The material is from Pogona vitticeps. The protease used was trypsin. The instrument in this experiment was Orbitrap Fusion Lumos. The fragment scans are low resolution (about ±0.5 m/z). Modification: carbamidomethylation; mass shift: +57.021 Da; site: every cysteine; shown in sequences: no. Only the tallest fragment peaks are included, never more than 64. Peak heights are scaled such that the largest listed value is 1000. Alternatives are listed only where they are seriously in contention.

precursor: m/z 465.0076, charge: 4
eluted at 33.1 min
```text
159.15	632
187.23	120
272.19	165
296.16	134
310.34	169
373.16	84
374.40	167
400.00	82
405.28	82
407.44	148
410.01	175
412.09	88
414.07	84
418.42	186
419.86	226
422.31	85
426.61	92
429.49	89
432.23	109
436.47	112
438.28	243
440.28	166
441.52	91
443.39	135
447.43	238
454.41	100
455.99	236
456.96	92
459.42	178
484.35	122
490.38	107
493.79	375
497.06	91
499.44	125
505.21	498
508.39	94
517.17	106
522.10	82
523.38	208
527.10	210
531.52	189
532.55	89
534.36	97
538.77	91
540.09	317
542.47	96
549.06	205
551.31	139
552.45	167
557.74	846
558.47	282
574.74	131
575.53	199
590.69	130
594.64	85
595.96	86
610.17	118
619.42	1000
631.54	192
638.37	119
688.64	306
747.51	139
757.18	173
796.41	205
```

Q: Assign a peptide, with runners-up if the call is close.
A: SVSAHNLSADKKPLHPR
Est. probability: 99%

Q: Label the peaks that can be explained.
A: 272.19 -> y2; 619.42 -> y5; 747.51 -> y6; 531.52 -> y9^2; 574.74 -> y10^2; 631.54 -> y11^2; 688.64 -> y12^2; 757.18 -> y13^2; 505.21 -> y13^3; 557.74 -> y15^3; 187.23 -> b2; 796.41 -> b8; 159.15 -> a2

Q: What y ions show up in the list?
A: y2, y5, y6, y9, y10, y11, y12, y13 and y15.

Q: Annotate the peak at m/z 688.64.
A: m/z 688.64 is y12^2: the last 12 residues (NLSADKKPLHPR), charge 2+.

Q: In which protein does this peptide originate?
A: Metabotropic glycine receptor (GPR158, A0A6J0U8M7), residues 877 to 893.